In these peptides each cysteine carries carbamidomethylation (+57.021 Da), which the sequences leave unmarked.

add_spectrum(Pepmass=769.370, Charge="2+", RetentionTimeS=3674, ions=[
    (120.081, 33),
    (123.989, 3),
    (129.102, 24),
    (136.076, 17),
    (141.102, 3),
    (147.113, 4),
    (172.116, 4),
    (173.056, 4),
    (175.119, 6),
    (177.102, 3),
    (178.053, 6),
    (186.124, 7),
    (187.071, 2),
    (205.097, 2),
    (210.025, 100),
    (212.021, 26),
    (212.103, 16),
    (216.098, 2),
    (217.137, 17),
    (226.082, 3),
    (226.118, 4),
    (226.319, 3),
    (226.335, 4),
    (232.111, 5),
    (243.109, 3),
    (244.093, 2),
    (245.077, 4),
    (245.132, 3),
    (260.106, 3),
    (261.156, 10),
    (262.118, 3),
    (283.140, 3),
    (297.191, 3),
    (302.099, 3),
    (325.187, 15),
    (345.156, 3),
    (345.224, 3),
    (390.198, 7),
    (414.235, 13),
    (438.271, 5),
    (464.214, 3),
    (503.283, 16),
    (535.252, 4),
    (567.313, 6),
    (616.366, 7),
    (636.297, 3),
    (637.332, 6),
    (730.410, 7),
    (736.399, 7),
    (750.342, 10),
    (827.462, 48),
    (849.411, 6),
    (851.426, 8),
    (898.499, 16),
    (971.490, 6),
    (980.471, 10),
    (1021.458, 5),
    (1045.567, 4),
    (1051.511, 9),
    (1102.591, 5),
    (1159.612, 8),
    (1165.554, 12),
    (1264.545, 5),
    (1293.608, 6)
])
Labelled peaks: 175.119 (y1 +R); 345.224 (y3 +AV); 637.332 (y5 +YE); 736.399 (y6 +V); 851.426 (y7 +D); 980.471 (y8 +E); 1051.511 (y9 +A); 1165.554 (y10 +N); 1293.608 (y11 +Q); 245.132 (b2 +MI); 1264.545 (b11); 217.137 (a2); 136.076 (immonium Y)
Best match: MIQNAEDVYEAVR
How sure: 0.99
Mods: none | Chemical formula: C65H104N18O23S | Theoretical neutral mass: 1536.7242 Da | Explained intensity: 18% | Taxon: Rattus norvegicus | Stretches of unproven order: M1-I2, Y9-E10

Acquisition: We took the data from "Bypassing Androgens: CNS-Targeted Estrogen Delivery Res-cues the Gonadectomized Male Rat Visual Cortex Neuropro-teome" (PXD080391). Species: Rattus norvegicus. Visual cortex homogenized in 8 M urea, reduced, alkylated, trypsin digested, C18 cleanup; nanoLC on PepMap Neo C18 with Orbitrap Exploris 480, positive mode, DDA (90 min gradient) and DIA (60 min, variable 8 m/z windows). Recorded for this sample: strain: Brown Norway; material: visual cortex. Digestion was done with trypsin. MS used: Orbitrap Exploris 480.